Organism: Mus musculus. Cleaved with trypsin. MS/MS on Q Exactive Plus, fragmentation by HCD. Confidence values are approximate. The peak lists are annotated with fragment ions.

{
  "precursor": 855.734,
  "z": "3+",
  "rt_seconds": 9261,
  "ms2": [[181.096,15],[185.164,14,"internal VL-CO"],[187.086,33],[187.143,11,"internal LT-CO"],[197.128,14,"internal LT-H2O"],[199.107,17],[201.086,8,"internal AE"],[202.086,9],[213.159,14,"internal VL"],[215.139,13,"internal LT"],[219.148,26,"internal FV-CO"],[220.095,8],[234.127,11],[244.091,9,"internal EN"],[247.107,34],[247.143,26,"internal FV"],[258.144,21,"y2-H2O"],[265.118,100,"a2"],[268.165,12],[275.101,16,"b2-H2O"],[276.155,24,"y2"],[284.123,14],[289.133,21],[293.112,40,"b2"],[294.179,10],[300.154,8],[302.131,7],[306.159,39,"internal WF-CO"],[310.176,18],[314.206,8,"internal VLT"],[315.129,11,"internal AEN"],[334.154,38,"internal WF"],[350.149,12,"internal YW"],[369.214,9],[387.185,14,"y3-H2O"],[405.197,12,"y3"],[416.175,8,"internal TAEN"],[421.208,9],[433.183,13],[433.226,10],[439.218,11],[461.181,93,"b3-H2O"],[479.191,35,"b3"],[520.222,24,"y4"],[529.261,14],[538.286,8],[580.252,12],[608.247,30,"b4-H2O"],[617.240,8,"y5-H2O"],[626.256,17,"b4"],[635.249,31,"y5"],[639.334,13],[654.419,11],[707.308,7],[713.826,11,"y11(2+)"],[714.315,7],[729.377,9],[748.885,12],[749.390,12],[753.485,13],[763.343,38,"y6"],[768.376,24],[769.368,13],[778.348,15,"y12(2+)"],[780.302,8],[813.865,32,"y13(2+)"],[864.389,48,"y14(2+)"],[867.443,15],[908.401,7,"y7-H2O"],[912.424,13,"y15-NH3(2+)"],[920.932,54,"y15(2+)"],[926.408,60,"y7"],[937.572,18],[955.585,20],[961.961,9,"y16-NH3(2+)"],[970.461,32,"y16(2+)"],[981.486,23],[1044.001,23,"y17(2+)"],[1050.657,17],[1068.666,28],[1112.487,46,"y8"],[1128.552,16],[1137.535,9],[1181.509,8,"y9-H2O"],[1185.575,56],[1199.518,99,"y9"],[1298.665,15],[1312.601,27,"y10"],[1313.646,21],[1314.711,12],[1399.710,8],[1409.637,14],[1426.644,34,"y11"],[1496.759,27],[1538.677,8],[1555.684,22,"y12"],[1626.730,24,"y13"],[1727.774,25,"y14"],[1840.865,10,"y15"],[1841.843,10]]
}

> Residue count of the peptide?
Residue count: 20.

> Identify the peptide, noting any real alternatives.
* EYWFVLTAENLSWYKDDEEK, 0.99
Looks chimeric with: LKLGEIVTTIPTIGFNVETVEYK, charge 3, m/z 855.48; its peaks: y2 310.176, y3 439.218, y4 538.286, y5 639.334, b6 654.419, b7 753.485, y6 768.376, y7 867.443, b9 955.585, y8 981.486, b10 1068.666, y9 1128.552, y10 1185.575, y11 1298.665, y12 1399.710, y13 1496.759